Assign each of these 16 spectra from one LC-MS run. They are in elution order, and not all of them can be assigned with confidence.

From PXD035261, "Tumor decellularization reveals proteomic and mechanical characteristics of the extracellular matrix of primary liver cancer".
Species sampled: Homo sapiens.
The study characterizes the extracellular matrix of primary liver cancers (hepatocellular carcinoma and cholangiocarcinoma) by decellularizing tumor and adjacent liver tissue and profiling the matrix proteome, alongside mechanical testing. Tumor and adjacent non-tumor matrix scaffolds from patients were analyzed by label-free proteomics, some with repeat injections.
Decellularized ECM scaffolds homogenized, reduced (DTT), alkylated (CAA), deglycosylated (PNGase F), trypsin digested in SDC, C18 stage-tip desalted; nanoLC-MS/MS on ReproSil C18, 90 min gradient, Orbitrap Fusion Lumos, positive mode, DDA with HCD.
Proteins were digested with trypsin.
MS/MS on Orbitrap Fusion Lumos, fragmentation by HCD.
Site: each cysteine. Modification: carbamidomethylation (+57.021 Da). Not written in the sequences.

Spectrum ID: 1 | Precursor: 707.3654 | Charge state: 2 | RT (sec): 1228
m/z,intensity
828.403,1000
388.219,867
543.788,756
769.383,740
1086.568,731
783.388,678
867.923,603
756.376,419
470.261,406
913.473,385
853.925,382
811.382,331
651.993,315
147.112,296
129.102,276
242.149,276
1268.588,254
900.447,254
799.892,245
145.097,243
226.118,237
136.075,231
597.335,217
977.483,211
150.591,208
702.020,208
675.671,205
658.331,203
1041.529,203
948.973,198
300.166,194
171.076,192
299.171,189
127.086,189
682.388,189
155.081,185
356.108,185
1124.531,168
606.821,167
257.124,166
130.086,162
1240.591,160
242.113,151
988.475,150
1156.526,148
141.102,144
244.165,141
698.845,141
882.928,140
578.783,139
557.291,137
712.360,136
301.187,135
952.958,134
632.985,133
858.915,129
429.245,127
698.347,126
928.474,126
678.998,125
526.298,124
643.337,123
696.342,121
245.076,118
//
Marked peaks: 147.112 y1 | 643.337 y12(2+) | 257.124 b3 | 712.360 b7 | 769.383 b8 | 129.102 y1-H2O | 130.086 y1-NH3 | 756.376 y7-NH3 | 698.347 parent-H2O(2+) | 698.845 parent-NH3(2+) | 136.075 Y immonium
Potential peptides:
1. QAGLRDAGYTPHK - probable, 90%
PTMs: none
Precursor error: +0.1 ppm
Share of listed intensity explained: 17%
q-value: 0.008
Protein's organism: Homo sapiens

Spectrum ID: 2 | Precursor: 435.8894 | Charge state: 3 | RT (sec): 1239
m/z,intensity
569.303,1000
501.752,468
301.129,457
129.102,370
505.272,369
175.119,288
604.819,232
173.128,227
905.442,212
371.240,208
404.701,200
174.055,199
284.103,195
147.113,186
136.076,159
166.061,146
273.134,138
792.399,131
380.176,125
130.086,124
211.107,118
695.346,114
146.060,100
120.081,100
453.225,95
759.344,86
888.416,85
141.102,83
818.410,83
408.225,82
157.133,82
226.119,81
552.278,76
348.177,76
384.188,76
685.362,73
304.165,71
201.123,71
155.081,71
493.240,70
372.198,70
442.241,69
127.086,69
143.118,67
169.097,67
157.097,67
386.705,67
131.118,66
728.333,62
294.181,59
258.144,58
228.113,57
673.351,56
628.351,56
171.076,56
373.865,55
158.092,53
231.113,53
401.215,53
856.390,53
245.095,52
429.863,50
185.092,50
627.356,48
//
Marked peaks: 175.119 y1 | 304.165 y2 | 401.215 y3 | 404.701 b8(2+) | 905.442 b9 | 453.225 b9(2+) | 501.752 b10(2+) | 158.092 y1-NH3 | 384.188 y3-NH3 | 888.416 b9-NH3 | 493.240 b10-NH3(2+)
Potential peptides:
1. AQAHEALSPPER - unlikely, 35%

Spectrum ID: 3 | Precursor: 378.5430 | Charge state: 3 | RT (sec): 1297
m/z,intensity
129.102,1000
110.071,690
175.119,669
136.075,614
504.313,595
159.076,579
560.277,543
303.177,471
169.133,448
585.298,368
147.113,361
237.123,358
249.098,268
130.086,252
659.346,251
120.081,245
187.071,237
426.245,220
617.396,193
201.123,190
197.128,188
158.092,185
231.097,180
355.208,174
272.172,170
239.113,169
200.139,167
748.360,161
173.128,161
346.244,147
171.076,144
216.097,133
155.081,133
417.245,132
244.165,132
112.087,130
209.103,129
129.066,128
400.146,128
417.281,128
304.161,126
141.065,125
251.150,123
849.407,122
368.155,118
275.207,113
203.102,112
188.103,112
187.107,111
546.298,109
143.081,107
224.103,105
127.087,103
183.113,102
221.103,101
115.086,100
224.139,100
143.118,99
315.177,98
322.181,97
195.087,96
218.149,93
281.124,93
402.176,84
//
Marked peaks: 147.113 y1 | 275.207 y2 | 346.244 y3 | 417.281 y4 | 504.313 y5 | 617.396 y6 | 216.097 b2 | 129.102 y1-H2O | 130.086 y1-NH3 | 400.146 b4-H2O | 188.103 a2
Potential peptides:
1. NTSDVISAAKK - confident, 99%
PTMs: none
Precursor error: -1.4 ppm
Share of listed intensity explained: 22%
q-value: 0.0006
Protein's organism: Homo sapiens

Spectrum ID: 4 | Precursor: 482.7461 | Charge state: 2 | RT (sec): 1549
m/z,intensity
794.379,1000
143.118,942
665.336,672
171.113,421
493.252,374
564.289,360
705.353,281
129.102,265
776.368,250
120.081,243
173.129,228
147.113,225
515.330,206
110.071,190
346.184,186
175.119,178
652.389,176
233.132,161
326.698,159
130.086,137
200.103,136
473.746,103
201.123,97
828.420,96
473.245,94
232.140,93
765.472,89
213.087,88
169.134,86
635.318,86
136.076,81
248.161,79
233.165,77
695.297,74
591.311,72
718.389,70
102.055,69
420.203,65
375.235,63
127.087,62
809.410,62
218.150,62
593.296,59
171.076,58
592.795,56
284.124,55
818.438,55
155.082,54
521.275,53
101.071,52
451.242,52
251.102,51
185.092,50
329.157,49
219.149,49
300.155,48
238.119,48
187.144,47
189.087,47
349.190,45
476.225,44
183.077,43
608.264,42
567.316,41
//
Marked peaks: 175.119 y1 | 232.140 y2 | 346.184 y3 | 493.252 y4 | 564.289 y5 | 665.336 y6 | 794.379 y7 | 171.113 b2 | 300.155 b3 | 329.157 y3-NH3 | 476.225 y4-NH3 | 776.368 y7-H2O | 143.118 a2 | 473.746 parent-H2O(2+) | 102.055 E immonium | 120.081 F immonium
Potential peptides:
1. AVETAFNGR - confident, 99%
PTMs: none
Precursor error: +0.3 ppm
Share of listed intensity explained: 53%
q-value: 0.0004
Protein's organism: Homo sapiens
Apparently also in the isolation window: M[+15.9949]INTDLSR, charge 2, m/z 483.24; its peaks: 375.235 y3 | 591.311 y5 | 705.353 y6 | 818.438 y7

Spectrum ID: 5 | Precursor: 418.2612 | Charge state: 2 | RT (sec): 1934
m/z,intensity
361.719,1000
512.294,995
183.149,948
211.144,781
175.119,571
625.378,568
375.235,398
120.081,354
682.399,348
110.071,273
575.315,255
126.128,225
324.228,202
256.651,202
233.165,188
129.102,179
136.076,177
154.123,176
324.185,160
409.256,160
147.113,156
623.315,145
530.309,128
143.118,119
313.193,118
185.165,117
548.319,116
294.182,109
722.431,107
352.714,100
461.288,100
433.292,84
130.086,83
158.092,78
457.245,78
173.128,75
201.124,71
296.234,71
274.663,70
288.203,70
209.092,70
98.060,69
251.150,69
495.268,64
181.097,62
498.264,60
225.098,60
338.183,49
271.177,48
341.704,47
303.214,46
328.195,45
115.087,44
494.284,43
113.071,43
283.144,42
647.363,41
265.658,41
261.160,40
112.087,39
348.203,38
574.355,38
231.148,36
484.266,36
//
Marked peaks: 175.119 y1 | 375.235 y3 | 512.294 y4 | 256.651 y4(2+) | 625.378 y5 | 313.193 y5(2+) | 722.431 y6 | 361.719 y6(2+) | 211.144 b2 | 324.228 b3 | 461.288 b4 | 231.148 b4(2+) | 158.092 y1-NH3 | 494.284 y4-H2O | 495.268 y4-NH3 | 352.714 y6-H2O(2+) | 183.149 a2 | 296.234 a3 | 433.292 a4 | 409.256 parent-H2O(2+) | 173.128 internal TV-CO | 201.124 internal TV | 251.150 internal LH | 338.183 internal HTV | 348.203 internal PLH | 548.319 internal PLHTV | 110.071 H immonium | 112.087 R-NH3 immonium
Potential peptides:
1. IPLHTVR - possible, 60%
2. IPLSHIR - unlikely, 35%
Different peptides fit this precursor.

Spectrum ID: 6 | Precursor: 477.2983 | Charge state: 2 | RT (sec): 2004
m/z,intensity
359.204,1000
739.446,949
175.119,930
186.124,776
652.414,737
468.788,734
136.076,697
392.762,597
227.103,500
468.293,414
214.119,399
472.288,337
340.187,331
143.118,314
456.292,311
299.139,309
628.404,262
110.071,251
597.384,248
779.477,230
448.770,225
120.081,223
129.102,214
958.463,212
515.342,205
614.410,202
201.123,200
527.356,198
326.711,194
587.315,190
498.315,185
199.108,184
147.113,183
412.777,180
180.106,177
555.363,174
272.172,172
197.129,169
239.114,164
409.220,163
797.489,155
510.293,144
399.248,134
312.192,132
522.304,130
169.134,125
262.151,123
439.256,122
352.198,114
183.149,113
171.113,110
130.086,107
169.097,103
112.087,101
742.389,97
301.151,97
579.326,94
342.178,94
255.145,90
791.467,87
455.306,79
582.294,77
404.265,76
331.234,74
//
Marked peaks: 175.119 y1 | 739.446 y6 | 510.293 b5 | 779.477 b7 | 197.129 b2-H2O | 468.293 parent-H2O(2+) | 468.788 parent-NH3(2+) | 312.192 internal LTP | 112.087 R-NH3 immonium
Potential peptides:
1. TLTPPLRR - likely, 75%

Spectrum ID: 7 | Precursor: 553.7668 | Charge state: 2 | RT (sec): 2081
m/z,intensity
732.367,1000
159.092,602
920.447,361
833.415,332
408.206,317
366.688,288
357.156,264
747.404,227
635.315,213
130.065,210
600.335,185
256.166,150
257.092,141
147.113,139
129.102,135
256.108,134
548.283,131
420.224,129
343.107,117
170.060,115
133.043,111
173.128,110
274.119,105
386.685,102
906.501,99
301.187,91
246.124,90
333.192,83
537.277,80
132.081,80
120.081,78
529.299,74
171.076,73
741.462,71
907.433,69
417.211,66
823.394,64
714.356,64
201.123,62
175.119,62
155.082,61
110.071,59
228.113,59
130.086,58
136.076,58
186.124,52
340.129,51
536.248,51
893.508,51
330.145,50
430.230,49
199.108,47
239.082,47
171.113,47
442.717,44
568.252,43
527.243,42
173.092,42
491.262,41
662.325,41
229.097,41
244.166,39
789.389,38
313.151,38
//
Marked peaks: 147.113 y1 | 333.192 y2 | 420.224 y3 | 491.262 y4 | 548.283 y5 | 635.315 y6 | 732.367 y7 | 366.688 y7(2+) | 833.415 y8 | 417.211 y8(2+) | 920.447 y9 | 274.119 b2 | 129.102 y1-H2O | 130.086 y1-NH3 | 714.356 y7-H2O | 408.206 y8-H2O(2+) | 256.108 b2-H2O | 357.156 b3-H2O | 246.124 a2 | 171.113 internal TP-CO | 199.108 internal TP | 313.151 internal PSGA | 159.092 W immonium
Potential peptides:
1. WSTPSGASWK - confident, 99%
PTMs: none
Precursor error: -0.2 ppm
Share of listed intensity explained: 59%
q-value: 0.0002
Protein's organism: Homo sapiens
Apparently also in the isolation window: EACFAVEGPK, charge 2, m/z 554.26; its peaks: 244.166 y2 | 301.187 y3 | 430.230 y4 | 529.299 y5 | 600.335 y6 | 747.404 y7 | 907.433 y8

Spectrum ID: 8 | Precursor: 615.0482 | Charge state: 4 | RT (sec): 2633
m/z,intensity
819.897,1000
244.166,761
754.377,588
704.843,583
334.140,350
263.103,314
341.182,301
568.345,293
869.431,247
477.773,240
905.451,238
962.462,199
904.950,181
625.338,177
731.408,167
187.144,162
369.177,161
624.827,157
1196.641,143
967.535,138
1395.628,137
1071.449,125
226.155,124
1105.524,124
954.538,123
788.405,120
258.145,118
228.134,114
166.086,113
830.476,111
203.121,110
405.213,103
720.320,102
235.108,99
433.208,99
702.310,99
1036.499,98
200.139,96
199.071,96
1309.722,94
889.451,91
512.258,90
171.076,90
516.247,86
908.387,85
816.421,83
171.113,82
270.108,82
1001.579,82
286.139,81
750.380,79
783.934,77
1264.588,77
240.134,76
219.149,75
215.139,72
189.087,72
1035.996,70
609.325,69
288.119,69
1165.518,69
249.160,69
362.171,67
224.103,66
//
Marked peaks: 244.166 y2 | 568.345 y5 | 731.408 y6 | 830.476 y7 | 967.535 y8 | 624.827 y11(2+) | 704.843 y12(2+) | 754.377 y13(2+) | 819.897 y14(2+) | 869.431 y15(2+) | 904.950 y16(2+) | 962.462 y17(2+) | 1035.996 y18(2+) | 288.119 b3 | 720.320 b7 | 226.155 y2-H2O | 199.071 b2-H2O | 270.108 b3-H2O | 369.177 b4-H2O | 516.247 b5-H2O | 702.310 b7-H2O | 189.087 a2 | 171.113 internal AV | 200.139 internal NL-CO | 228.134 internal NL | 235.108 internal FD-CO | 240.134 internal SAV-H2O | 258.145 internal SAV | 263.103 internal FD | 286.139 internal DAV | 334.140 internal FDA | 362.171 internal VFD | 405.213 internal SAVF | 433.208 internal AVFD | 905.451 y16(2+) 13C | 1036.499 y18(2+) 13C
Potential peptides:
1. ESAVFDAVMVCSGHHVYPNLPK - confident, 99%
PTMs: only the fixed ones
Precursor error: +0.8 ppm
Share of listed intensity explained: 70%
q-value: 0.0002
Protein's organism: Homo sapiens

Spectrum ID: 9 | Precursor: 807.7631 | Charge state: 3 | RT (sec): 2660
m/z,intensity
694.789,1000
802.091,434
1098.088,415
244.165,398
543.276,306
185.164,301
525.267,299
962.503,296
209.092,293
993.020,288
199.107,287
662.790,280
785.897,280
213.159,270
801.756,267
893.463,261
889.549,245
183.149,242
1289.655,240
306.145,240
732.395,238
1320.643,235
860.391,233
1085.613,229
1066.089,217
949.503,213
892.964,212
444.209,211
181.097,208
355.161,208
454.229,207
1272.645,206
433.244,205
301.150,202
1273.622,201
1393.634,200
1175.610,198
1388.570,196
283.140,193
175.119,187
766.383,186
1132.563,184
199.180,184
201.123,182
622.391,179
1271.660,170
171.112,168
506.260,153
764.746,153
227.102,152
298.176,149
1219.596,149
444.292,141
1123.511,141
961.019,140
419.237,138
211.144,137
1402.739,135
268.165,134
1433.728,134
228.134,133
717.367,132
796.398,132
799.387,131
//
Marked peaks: 1132.563 y9 | 1219.596 y10 | 1320.643 y11 | 1433.728 y12 | 717.367 y12(2+) | 785.897 y13(2+) | 892.964 y15(2+) | 949.503 y16(2+) | 993.020 y17(2+) | 1098.088 y19(2+) | 732.395 y19(3+) | 764.746 y20(3+) | 227.102 b2 | 961.019 y17-CH4SO(2+) | 1066.089 y19-CH4SO(2+) | 209.092 b2-H2O | 306.145 b3-H2O | 506.260 b5-H2O | 199.107 a2 | 801.756 parent-H2O(3+) | 802.091 parent-NH3(3+) | 298.176 internal PLS | 893.463 y15(2+) 13C
Potential peptides:
1. EPPLSLTIHLTSPVVREEM[+15.9949]EK - probable, 90%
PTMs: oxidation on M19
Precursor error: +2.2 ppm
Share of listed intensity explained: 36%
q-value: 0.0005
Protein's organism: Homo sapiens

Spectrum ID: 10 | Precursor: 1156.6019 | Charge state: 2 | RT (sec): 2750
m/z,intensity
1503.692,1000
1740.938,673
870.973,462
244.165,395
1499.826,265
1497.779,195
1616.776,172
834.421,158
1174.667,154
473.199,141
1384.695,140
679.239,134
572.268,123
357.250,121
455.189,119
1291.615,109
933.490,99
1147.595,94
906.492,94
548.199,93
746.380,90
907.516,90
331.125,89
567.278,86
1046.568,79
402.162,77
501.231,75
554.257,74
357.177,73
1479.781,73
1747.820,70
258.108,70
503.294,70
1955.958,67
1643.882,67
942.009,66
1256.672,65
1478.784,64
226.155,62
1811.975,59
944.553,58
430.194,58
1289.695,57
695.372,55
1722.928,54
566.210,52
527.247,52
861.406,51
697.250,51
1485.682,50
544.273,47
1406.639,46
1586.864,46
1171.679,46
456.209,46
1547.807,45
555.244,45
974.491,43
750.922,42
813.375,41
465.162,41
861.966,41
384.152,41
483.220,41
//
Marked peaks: 244.165 y2 | 357.250 y3 | 834.421 y8 | 933.490 y9 | 1046.568 y10 | 1174.667 y11 | 1289.695 y12 | 1499.826 y14 | 1586.864 y15 | 1643.882 y16 | 1740.938 y17 | 870.973 y17(2+) | 1811.975 y18 | 906.492 y18(2+) | 942.009 y19(2+) | 430.194 b4 | 501.231 b5 | 572.268 b6 | 813.375 b9 | 1478.784 b15 | 1955.958 b20 | 226.155 y2-H2O | 1722.928 y17-H2O | 861.966 y17-H2O(2+) | 483.220 b5-H2O | 554.257 b6-H2O | 555.244 b6-NH3 | 1547.807 b16-H2O | 544.273 a6 | 1147.595 parent-H2O(2+) | 258.108 internal DAA | 331.125 internal SQD | 402.162 internal SQDA | 567.278 internal PGSPLD | 1479.781 b15 13C
Potential peptides:
1. VSQDAAPGSPLDKLVSSTSDLPK - confident, 99%
PTMs: none
Precursor error: -0.6 ppm
Share of listed intensity explained: 56%
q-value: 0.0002
Protein's organism: Homo sapiens

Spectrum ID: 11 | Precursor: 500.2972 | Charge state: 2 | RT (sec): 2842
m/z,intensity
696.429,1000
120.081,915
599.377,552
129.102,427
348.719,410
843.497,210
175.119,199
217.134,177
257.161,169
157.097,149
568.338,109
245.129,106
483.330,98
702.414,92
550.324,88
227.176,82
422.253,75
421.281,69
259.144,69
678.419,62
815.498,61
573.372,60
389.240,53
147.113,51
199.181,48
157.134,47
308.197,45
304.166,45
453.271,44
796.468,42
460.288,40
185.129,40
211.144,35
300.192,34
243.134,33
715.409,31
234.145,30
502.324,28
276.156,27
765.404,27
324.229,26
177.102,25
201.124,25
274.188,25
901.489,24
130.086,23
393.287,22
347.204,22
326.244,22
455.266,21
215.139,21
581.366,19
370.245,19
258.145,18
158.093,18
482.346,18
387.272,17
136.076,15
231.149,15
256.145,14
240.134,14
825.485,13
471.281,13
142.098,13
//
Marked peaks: 147.113 y1 | 276.156 y2 | 389.240 y3 | 502.324 y4 | 599.377 y5 | 300.192 y5(2+) | 696.429 y6 | 348.719 y6(2+) | 843.497 y7 | 422.253 y7(2+) | 157.097 b2 | 304.166 b3 | 130.086 y1-NH3 | 258.145 y2-H2O | 581.366 y5-H2O | 678.419 y6-H2O | 825.485 y7-H2O | 129.102 a2 | 199.181 internal LL-CO | 211.144 internal PL | 215.139 internal LE-CO | 217.134 internal FP-CO | 227.176 internal LL | 243.134 internal LE | 245.129 internal FP | 308.197 internal PPL | 324.229 internal PLL | 421.281 internal PPLL | 453.271 internal PLLE | 455.266 internal FPPL | 550.324 internal PPLLE | 120.081 F immonium
Potential peptides:
1. GVFPPLLEK - confident, 99%
PTMs: none
Precursor error: -0.2 ppm
Share of listed intensity explained: 77%
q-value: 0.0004
Protein's organism: Homo sapiens
Apparently also in the isolation window: ALIEILATR, charge 2, m/z 500.31; its peaks: 175.119 y1 | 185.129 b2 | 347.204 y3 | 460.288 y4 | 573.372 y5 | 702.414 y6 | 815.498 y7

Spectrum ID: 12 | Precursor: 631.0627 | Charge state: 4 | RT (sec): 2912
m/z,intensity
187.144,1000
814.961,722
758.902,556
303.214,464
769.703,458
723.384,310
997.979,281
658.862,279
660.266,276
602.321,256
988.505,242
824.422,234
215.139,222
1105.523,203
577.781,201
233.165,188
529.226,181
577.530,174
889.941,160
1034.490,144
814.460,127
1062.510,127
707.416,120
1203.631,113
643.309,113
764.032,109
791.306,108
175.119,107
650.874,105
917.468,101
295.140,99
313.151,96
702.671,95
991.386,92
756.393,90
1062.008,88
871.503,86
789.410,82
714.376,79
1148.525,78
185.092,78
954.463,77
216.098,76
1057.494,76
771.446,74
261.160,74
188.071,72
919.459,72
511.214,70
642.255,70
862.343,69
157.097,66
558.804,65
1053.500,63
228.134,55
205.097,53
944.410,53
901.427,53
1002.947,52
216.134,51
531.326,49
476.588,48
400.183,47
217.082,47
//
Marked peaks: 175.119 y1 | 303.214 y2 | 531.326 y4 | 789.410 y6 | 917.468 y7 | 988.505 y8 | 558.804 y9(2+) | 1203.631 y10 | 602.321 y10(2+) | 658.862 y11(2+) | 723.384 y12(2+) | 758.902 y13(2+) | 824.422 y14(2+) | 889.941 y15(2+) | 954.463 y16(2+) | 997.979 y17(2+) | 1062.008 y18(2+) | 1105.523 y19(2+) | 769.703 y20(3+) | 577.530 y20(4+) | 215.139 b2 | 714.376 y12-H2O(2+) | 1053.500 y18-NH3(2+) | 187.144 a2 | 157.097 internal PS-CO | 185.092 internal PS | 216.098 internal SQ | 216.134 internal SK | 217.082 internal SE | 295.140 internal PSQ-H2O | 313.151 internal PSQ | 400.183 internal PSQS | 529.226 internal PSQSE | 660.266 internal PSQSEM | 577.781 y20(4+) 13C | 1062.510 y18(2+) 13C
Potential peptides:
1. TLPSQSEMMAEISKAQEEIDKR - confident, 99%
PTMs: none
Precursor error: +0.7 ppm
Share of listed intensity explained: 70%
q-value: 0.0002
Protein's organism: Homo sapiens

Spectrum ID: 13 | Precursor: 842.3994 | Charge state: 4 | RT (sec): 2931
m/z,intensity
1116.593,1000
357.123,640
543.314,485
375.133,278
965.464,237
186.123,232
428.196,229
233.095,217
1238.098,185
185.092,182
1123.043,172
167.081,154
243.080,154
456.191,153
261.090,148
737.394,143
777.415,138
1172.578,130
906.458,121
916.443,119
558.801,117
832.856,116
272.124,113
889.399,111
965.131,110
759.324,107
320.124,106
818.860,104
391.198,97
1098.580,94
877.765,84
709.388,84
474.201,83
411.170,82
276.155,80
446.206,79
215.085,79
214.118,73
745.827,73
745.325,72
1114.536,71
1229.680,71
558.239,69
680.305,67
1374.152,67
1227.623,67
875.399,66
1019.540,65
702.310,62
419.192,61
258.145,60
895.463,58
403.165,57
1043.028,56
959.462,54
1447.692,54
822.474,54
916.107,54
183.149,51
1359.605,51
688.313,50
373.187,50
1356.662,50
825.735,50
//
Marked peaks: 276.155 y2 | 543.314 y5 | 777.415 y7 | 906.458 y8 | 1019.540 y9 | 1116.593 y10 | 558.801 y10(2+) | 1229.680 y11 | 895.463 y16(2+) | 1043.028 y19(2+) | 1123.043 y20(2+) | 1172.578 y21(2+) | 1238.098 y22(2+) | 825.735 y22(3+) | 877.765 y24(3+) | 916.107 y25(3+) | 965.131 y26(3+) | 261.090 b2 | 375.133 b3 | 474.201 b4 | 258.145 y2-H2O | 1098.580 y10-H2O | 1114.536 y20-NH3(2+) | 243.080 b2-H2O | 357.123 b3-H2O | 456.191 b4-H2O | 233.095 a2 | 446.206 a4 | 186.123 internal NV-CO | 214.118 internal NV | 272.124 internal DGV | 320.124 internal FDG | 403.165 internal DGVM | 419.192 internal VFDG | 916.443 y25(3+) 13C | 965.464 y26(3+) 13C
Potential peptides:
1. EMNVFDGVMVCTGHHTNAHLPLESFPGIEK - confident, 99%
PTMs: only the fixed ones
Precursor error: +1.6 ppm
Share of listed intensity explained: 71%
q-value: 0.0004
Protein's organism: Homo sapiens

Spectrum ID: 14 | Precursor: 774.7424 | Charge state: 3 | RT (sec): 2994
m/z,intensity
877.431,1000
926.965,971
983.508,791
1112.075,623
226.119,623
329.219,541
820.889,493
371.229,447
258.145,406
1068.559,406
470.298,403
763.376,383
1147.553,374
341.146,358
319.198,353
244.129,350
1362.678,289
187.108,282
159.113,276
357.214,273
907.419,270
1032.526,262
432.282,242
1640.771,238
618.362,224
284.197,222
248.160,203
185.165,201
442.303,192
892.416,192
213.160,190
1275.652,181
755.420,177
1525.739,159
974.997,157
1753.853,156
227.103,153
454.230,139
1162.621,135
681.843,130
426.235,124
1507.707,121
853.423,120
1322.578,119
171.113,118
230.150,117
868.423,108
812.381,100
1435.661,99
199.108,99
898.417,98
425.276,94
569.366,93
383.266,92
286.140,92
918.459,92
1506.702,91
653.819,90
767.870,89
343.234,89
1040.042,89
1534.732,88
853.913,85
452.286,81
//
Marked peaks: 248.160 y2 | 319.198 y3 | 432.282 y4 | 618.362 y5 | 755.420 y6 | 1032.526 y8 | 1147.553 y9 | 1275.652 y10 | 1362.678 y11 | 681.843 y11(2+) | 1525.739 y12 | 763.376 y12(2+) | 1640.771 y13 | 820.889 y13(2+) | 1753.853 y14 | 877.431 y14(2+) | 926.965 y15(2+) | 983.508 y16(2+) | 1040.042 y17(2+) | 1068.559 y18(2+) | 1112.075 y19(2+) | 187.108 b2 | 244.129 b3 | 357.214 b4 | 470.298 b5 | 569.366 b6 | 230.150 y2-H2O | 812.381 y13-NH3(2+) | 868.423 y14-H2O(2+) | 918.459 y15-NH3(2+) | 974.997 y16-NH3(2+) | 226.119 b3-H2O | 452.286 b5-H2O | 159.113 a2 | 329.219 a4 | 442.303 a5 | 171.113 internal GL | 185.165 internal LV-CO | 213.160 internal LV | 258.145 internal SGL | 284.197 internal GLL | 371.229 internal SGLL | 383.266 internal GLLV
Potential peptides:
1. VSGLLVLDYSKDYNHWLATK - confident, 99%
PTMs: none
Precursor error: -0.1 ppm
Share of listed intensity explained: 83%
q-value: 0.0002
Protein's organism: Homo sapiens

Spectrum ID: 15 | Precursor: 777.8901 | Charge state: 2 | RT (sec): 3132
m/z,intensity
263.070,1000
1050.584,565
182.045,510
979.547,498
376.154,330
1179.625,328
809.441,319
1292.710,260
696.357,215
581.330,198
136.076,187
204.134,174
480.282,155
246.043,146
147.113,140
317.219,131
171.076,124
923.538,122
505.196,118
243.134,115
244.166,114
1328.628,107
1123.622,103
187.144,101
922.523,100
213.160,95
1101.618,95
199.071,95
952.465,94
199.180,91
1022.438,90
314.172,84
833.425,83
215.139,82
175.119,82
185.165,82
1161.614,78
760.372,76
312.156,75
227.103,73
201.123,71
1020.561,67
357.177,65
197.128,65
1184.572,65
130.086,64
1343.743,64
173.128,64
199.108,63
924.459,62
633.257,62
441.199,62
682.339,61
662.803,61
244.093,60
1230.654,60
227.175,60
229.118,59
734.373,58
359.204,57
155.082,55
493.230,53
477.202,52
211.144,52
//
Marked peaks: 147.113 y1 | 204.134 y2 | 317.219 y3 | 480.282 y4 | 581.330 y5 | 696.357 y6 | 809.441 y7 | 922.523 y8 | 979.547 y9 | 1050.584 y10 | 1179.625 y11 | 1292.710 y12 | 263.070 b2 | 376.154 b3 | 505.196 b4 | 633.257 b6 | 130.086 y1-NH3 | 1161.614 y11-H2O | 199.071 b2-CH4SO | 312.156 b3-CH4SO | 441.199 b4-CH4SO | 682.339 b7-CH4SO | 477.202 a4 | 199.180 internal IL-CO | 201.123 internal LD-CO | 215.139 internal LE-CO | 227.175 internal IL | 229.118 internal LD | 243.134 internal LE | 314.172 internal LEA | 493.230 internal LDTY | 136.076 Y immonium
Potential peptides:
1. DM[+15.9949]LEAGILDTYLGK - confident, 99%
PTMs: oxidation on M2
Precursor error: +0.6 ppm
Share of listed intensity explained: 66%
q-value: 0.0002
Protein's organism: Homo sapiens

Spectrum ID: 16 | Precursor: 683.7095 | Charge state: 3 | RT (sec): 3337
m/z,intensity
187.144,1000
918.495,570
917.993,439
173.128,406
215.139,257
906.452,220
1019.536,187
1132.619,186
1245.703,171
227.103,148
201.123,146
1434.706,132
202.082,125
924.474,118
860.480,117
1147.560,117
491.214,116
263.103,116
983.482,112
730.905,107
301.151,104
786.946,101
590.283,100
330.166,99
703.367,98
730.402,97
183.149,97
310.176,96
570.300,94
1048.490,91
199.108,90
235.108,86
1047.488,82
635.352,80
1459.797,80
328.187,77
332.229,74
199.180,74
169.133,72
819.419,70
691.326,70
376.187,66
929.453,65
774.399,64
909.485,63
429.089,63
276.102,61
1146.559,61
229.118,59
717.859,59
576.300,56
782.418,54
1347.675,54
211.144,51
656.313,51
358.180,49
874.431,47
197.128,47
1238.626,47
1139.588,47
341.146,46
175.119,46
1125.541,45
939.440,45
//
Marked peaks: 332.229 y3 | 576.300 y5 | 691.326 y6 | 819.419 y7 | 906.452 y8 | 1019.536 y9 | 1132.619 y10 | 1245.703 y11 | 1459.797 y13 | 730.402 y13(2+) | 786.946 y14(2+) | 860.480 y15(2+) | 917.993 y16(2+) | 215.139 b2 | 330.166 b3 | 909.485 y16-NH3(2+) | 197.128 b2-H2O | 187.144 a2 | 173.128 internal LS-CO | 201.123 internal LS | 229.118 internal LD | 235.108 internal DF-CO | 263.103 internal DF | 301.151 internal DGK | 328.187 internal IDV | 376.187 internal LDF | 491.214 internal DFID | 730.905 y13(2+) 13C | 918.495 y16(2+) 13C
Potential peptides:
1. TLDFIDVLLLSKDEDGKK - confident, 99%
PTMs: none
Precursor error: +1.2 ppm
Share of listed intensity explained: 66%
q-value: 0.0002